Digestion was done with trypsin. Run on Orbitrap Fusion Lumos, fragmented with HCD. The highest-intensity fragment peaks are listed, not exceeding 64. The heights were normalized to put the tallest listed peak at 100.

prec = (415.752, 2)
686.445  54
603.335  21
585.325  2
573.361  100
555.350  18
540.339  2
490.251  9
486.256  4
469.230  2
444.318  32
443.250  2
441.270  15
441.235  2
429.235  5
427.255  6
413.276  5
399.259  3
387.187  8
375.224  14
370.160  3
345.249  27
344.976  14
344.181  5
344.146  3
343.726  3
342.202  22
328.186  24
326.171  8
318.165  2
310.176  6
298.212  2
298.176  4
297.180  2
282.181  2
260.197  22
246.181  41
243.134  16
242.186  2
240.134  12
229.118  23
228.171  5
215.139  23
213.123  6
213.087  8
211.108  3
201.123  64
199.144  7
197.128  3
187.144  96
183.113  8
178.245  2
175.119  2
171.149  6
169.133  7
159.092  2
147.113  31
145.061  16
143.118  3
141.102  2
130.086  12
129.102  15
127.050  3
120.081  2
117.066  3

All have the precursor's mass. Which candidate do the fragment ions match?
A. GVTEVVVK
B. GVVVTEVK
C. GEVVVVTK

(A)
Series b and y, matched ions: 8 for A, 4 for B and 1 for C.

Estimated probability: 99%
Assigned peaks: 129.10 a(2); 130.09 y(1)-NH3; 147.11 y(1); 228.17 y(2)-H2O; 240.13 b(3)-H2O; 246.18 y(2); 298.21 internal-VVV; 310.18 internal-EVV-H2O; 328.19 internal-EVV; 345.25 y(3); 387.19 b(4); 427.26 internal-EVVV; 429.24 internal-VTEV; 444.32 y(4); 486.26 b(5); 555.35 y(5)-H2O; 573.36 y(5); 585.33 b(6)